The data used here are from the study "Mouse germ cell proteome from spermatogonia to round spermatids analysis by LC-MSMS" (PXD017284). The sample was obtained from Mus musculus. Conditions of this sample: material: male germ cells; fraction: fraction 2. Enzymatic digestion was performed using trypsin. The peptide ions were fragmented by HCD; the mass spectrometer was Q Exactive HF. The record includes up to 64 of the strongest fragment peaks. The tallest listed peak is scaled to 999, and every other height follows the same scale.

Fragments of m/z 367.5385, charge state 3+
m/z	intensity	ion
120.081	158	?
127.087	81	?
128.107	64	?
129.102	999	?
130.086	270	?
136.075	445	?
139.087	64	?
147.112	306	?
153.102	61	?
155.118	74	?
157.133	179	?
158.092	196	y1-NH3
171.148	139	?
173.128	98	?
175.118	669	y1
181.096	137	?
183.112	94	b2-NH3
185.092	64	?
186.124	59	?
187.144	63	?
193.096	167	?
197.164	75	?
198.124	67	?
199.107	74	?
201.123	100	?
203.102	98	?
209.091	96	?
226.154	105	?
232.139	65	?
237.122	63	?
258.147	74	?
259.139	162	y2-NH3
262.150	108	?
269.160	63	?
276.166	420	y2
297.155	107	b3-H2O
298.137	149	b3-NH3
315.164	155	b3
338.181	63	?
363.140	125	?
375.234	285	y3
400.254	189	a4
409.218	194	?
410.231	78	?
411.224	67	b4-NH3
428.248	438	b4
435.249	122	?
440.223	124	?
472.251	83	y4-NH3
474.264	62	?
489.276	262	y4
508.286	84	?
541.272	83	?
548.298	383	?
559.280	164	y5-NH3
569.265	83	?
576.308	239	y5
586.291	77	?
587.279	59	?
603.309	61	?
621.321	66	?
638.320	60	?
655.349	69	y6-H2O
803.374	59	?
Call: KADLPSNVTR
Posterior probability: 0.99
Close rivals: none
Mods: none
Molecular formula: C46H81N15O16
Calculated mass: 1099.5986 Da
Precursor mass error: -4.4 ppm
Intensity explained: 38%
Bonds covered: 7 of 9
Protein match: DNA-dependent protein kinase catalytic subunit (Prkdc, P97313)
Residues: 1804-1813
Protein's organism: Mus musculus
Residues the ladder does not order: K1-D3